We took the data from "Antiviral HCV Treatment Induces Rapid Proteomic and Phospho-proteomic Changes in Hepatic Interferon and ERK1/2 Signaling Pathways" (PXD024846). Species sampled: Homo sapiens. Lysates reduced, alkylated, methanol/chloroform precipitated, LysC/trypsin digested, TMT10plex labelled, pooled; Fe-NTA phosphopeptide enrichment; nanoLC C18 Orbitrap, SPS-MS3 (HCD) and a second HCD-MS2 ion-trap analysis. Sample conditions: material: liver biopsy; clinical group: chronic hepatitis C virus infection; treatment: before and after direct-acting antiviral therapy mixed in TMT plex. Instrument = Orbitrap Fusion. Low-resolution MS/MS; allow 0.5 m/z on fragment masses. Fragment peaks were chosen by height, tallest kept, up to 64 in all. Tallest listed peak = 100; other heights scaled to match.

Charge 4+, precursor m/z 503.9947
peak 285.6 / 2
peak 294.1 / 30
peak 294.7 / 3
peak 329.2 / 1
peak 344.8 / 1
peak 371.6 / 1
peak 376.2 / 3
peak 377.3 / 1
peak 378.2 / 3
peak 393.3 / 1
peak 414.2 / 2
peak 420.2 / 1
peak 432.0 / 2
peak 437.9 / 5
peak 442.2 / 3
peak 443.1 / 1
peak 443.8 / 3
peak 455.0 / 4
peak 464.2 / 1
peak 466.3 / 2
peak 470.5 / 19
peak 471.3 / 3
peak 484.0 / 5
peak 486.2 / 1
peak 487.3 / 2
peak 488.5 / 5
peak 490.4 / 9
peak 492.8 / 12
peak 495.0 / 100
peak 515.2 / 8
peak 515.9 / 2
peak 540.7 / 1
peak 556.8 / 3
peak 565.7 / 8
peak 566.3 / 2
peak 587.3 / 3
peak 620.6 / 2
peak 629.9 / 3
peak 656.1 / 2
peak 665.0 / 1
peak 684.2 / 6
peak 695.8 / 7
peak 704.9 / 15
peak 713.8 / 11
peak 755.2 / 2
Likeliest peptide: [TMT6plex]-SS[Phospho]AEAQTPEDTPNK[TMT6plex] (about even) / [TMT6plex]-S[Phospho]SAEAQTPEDTPNK[TMT6plex] (less likely)
Protein: Trans-Golgi network integral membrane protein 2 (TGOLN2, O43493); Residues: 70-83; Taxon: Homo sapiens
Peak labels for the leading candidate:
peak 285.6 / 2 <unknown>
peak 294.1 / 30 <y3++>
peak 294.7 / 3 <unknown>
peak 329.2 / 1 <unknown>
peak 344.8 / 1 <unknown>
peak 371.6 / 1 <unknown>
peak 376.2 / 3 <y1>
peak 377.3 / 1 <y1 isotope>
peak 378.2 / 3 <unknown>
peak 393.3 / 1 <unknown>
peak 414.2 / 2 <unknown>
peak 420.2 / 1 <unknown>
peak 432.0 / 2 <unknown>
peak 437.9 / 5 <unknown>
peak 442.2 / 3 <unknown>
peak 443.1 / 1 <unknown>
peak 443.8 / 3 <b7-H3PO4++>
peak 455.0 / 4 <unknown>
peak 464.2 / 1 <unknown>
peak 466.3 / 2 <unknown>
peak 470.5 / 19 <unknown>
peak 471.3 / 3 <unknown>
peak 484.0 / 5 <unknown>
peak 486.2 / 1 <unknown>
peak 487.3 / 2 <unknown>
peak 488.5 / 5 <unknown>
peak 490.4 / 9 <y2>
peak 492.8 / 12 <b7++>
peak 495.0 / 100 <unknown>
peak 515.2 / 8 <y7++>
peak 515.9 / 2 <unknown>
peak 540.7 / 1 <unknown>
peak 556.8 / 3 <unknown>
peak 565.7 / 8 <y8++>
peak 566.3 / 2 <unknown>
peak 587.3 / 3 <y3>
peak 620.6 / 2 <unknown>
peak 629.9 / 3 <y9++>
peak 656.1 / 2 <unknown>
peak 665.0 / 1 <unknown>
peak 684.2 / 6 <b4>
peak 695.8 / 7 <unknown>
peak 704.9 / 15 <b11-H2O++>
peak 713.8 / 11 <b11++ or b12-H3PO4++>
peak 755.2 / 2 <unknown>